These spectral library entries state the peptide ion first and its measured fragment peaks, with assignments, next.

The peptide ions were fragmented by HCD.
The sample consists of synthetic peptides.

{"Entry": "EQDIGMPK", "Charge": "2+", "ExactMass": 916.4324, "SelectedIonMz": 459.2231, "mz": [102.055, 129.066, 129.102, 130.086, 147.077, 147.113, 185.092, 195.076, 201.123, 212.103, 223.071, 226.155, 240.097, 241.081, 244.165, 258.109, 286.140, 298.176, 338.098, 355.124, 373.136, 375.206, 385.696, 416.261, 423.187, 426.737, 432.227, 440.213, 445.211, 450.710, 451.185, 468.207, 472.251, 508.204, 525.230, 545.312, 660.338, 771.367, 819.404, 820.397], "intensity": [4, 14, 6, 2, 4, 8, 3, 4, 11, 11, 4, 9, 35, 3, 100, 4, 4, 2, 5, 43, 2, 9, 4, 4, 8, 4, 90, 21, 2, 2, 2, 9, 6, 10, 25, 17, 55, 5, 3, 2], "annotation": ["a1", "", "y1-H2O", "y1-NH3", "", "y1", "", "", "", "", "", "y2-H2O", "b2-H2O", "b2-NH3", "y2", "b2", "int DIG", "", "", "b3-H2O", "b3", "y3", "y7-H2O^2", "", "", "", "y4", "", "", "prec-NH3^2", "", "b4-H2O", "", "", "b5-H2O", "y5", "y6", "y7-NH3", "", ""]}
Est. probability: 99%

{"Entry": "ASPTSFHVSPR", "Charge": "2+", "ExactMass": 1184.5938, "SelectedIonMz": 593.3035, "mz": [110.071, 120.081, 129.102, 130.086, 131.081, 136.076, 147.112, 159.076, 171.113, 175.119, 181.097, 199.107, 215.139, 218.150, 223.108, 229.119, 243.134, 268.130, 272.171, 298.170, 301.187, 359.204, 365.185, 376.154, 415.220, 456.738, 458.271, 465.741, 470.736, 514.269, 529.296, 570.272, 595.330, 742.401, 774.269, 829.430, 878.386, 930.481, 940.460, 1027.529], "intensity": [42, 14, 22, 14, 29, 40, 29, 16, 28, 26, 16, 28, 41, 15, 15, 14, 19, 34, 22, 31, 21, 54, 28, 25, 25, 15, 71, 29, 28, 88, 90, 14, 100, 55, 19, 98, 15, 82, 13, 57], "annotation": ["immonium H", "immonium F", "", "", "a2", "", "", "b2", "int PT-CO", "y1", "int PT-H2O", "int PT", "", "", "", "", "", "", "y2", "y5^2", "", "y3", "", "", "y7^2", "y8-H2O^2", "y4", "y8^2", "", "y9^2", "", "", "y5", "y6", "", "y7", "", "y8", "", "y9"]}
Est. probability: 99%